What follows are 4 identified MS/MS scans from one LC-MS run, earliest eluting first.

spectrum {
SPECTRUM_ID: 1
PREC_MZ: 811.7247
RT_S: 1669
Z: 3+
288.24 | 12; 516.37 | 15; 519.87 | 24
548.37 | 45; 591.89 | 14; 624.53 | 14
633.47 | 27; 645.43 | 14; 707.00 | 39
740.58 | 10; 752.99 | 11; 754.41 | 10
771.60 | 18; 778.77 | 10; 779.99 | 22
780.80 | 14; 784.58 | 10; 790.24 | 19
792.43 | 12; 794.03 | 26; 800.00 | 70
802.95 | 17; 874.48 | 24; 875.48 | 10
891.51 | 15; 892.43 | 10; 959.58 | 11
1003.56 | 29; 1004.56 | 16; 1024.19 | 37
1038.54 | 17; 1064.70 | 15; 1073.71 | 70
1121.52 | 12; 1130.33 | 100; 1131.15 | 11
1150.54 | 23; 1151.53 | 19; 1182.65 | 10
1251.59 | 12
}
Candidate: [TMT6plex]-SVTQM[Oxidation]VM[Oxidation]GSTFEDDQEVIR - 0.99
Formula: C98[13C]4H166N25[15N]O38S2
Calculated monoisotopic mass: 2432.1402 Da
Precursor error: +4.9 ppm
Cleavages seen: 13 of 18
Measured neutral mass: 2432.152 Da
Assignments: {"y2": 288.24, "y4": 516.37, "b8(2+)": 548.37, "b9(2+)": 591.89, "b10-H2O(2+)": 633.47, "b4": 645.43, "b11-H2O(2+)": 707.00, "b12-H2O(2+) or y13(2+)": 771.60, "b5": 792.43, "y7": 874.48, "y7+i": 875.48, "b6": 891.51, "b6+i": 892.43, "b15(2+)": 959.58, "y8": 1003.56, "y8+i": 1004.56, "b16(2+)": 1024.19, "b7": 1038.54, "b17-H2O(2+)": 1064.70, "b17(2+)": 1073.71, "b18(2+)": 1130.33, "y9": 1150.54, "y9+i": 1151.53, "b9": 1182.65, "y10": 1251.59}

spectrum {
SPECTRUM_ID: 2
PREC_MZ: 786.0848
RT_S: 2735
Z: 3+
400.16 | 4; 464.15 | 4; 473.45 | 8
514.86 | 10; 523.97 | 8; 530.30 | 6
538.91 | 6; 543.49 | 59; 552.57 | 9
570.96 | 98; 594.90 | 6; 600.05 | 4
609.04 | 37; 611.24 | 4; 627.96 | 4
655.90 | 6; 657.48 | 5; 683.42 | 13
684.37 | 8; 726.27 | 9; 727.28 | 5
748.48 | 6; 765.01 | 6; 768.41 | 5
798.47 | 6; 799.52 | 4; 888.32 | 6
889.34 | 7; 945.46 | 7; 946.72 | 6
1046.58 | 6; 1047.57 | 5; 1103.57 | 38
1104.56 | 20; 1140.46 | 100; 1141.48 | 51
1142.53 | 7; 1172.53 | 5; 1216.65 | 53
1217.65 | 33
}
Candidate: [TMT6plex]-VLLQDFTGIPAM[Oxidation]VDFAAM[Oxidation]R - 0.99
Formula: C103[13C]4H171N24[15N]O30S2
Calculated monoisotopic mass: 2355.2170 Da
Precursor error: +6.6 ppm
Cleavages seen: 10 of 18
Measured neutral mass: 2355.233 Da
Assignments: {"y4": 464.15, "b8(2+)": 552.57, "y10(2+)": 570.96, "b9(2+)": 609.04, "y5": 611.24, "y12(2+)": 655.90, "b10(2+)": 657.48, "b4": 683.42, "y6": 726.27, "y6+i": 727.28, "b5": 798.47, "b5+i": 799.52, "b6": 945.46, "b7": 1046.58, "b7+i": 1047.57, "b8": 1103.57, "b8+i": 1104.56, "y10": 1140.46, "y10+i": 1141.48, "b9": 1216.65, "b9+i": 1217.65}

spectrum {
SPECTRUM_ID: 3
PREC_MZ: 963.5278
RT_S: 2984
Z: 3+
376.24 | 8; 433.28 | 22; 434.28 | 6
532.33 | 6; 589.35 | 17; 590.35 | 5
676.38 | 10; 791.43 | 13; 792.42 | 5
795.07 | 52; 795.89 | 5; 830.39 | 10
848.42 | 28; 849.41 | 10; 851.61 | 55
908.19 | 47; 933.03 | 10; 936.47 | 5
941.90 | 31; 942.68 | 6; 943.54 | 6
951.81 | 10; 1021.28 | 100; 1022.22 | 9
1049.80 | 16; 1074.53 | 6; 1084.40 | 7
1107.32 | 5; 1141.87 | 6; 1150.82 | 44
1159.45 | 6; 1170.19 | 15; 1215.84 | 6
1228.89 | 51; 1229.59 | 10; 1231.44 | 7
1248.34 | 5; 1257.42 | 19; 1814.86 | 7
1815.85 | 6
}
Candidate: [Acetyl]-M[Oxidation]NPEYDYLFK[TMT6plex]LLLIGDSGVGK[TMT6plex] - 0.99
Formula: C128[13C]8H212N26[15N]2O38S
Calculated monoisotopic mass: 2887.5447 Da
Precursor error: +5.8 ppm
Cleavages seen: 12 of 20
Measured neutral mass: 2887.562 Da
Assignments: {"y1": 376.24, "y2": 433.28, "y2+i": 434.28, "y3": 532.33, "y4": 589.35, "y4+i": 590.35, "y5": 676.38, "y6": 791.43, "y6+i": 792.42, "b10(2+)": 795.07, "y7-H2O or y18(3+)": 830.39, "y7": 848.42, "y7+i": 849.41, "b11(2+)": 851.61, "b12(2+)": 908.19, "y8-H2O": 943.54, "b14(2+)": 1021.28, "b15(2+)": 1049.80, "y9": 1074.53, "b8": 1084.40, "b16(2+)": 1107.32, "b17(2+)": 1150.82, "b18-H2O(2+)": 1170.19, "b19(2+)": 1228.89, "b9": 1231.44, "b20-H2O(2+)": 1248.34, "b20(2+)": 1257.42, "b12": 1814.86, "b12+i": 1815.85}

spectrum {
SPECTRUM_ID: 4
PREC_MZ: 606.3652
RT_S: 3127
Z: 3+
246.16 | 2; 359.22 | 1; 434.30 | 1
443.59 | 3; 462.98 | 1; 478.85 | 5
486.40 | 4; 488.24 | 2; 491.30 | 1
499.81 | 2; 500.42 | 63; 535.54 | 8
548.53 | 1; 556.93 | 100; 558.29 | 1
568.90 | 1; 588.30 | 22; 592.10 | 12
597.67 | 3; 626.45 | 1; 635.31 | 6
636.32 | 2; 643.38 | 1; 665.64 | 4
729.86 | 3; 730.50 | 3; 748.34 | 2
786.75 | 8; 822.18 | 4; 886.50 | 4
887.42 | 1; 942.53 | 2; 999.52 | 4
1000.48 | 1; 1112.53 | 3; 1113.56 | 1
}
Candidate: [TMT6plex]-IAAGETIALLFELAR - 0.90
Formula: C81[13C]4H142N19[15N]O23
Calculated monoisotopic mass: 1816.0661 Da
Precursor error: +4.2 ppm
Cleavages seen: 8 of 14
Measured neutral mass: 1816.074 Da
Assignments: {"b7(2+)": 443.59, "b8(2+)": 478.85, "b9(2+)": 535.54, "b10(2+)": 592.10, "y5": 635.31, "y5+i": 636.32, "b11(2+)": 665.64, "b12(2+)": 729.86, "y6": 748.34, "b13(2+)": 786.75, "b14(2+)": 822.18}

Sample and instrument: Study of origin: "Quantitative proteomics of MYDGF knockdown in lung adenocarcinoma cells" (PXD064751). organism=Homo sapiens. The study examines which biological processes MYDGF regulates in lung cells, following its identification as a candidate regulator in EGFR wild-type lung adenocarcinoma. Cells from a normal lung fibroblast line, an EGFR wild-type and an EGFR-mutant adenocarcinoma line were treated with control or MYDGF siRNA and compared by TMT 6-plex proteomics. All six runs are strong cation exchange fractions of one pooled TMT mix. The enzyme used for digestion was trypsin. MS2 spectra: CID, acquired on Orbitrap Fusion Lumos. Fragments were measured at unit resolution, so match them within 0.5 m/z.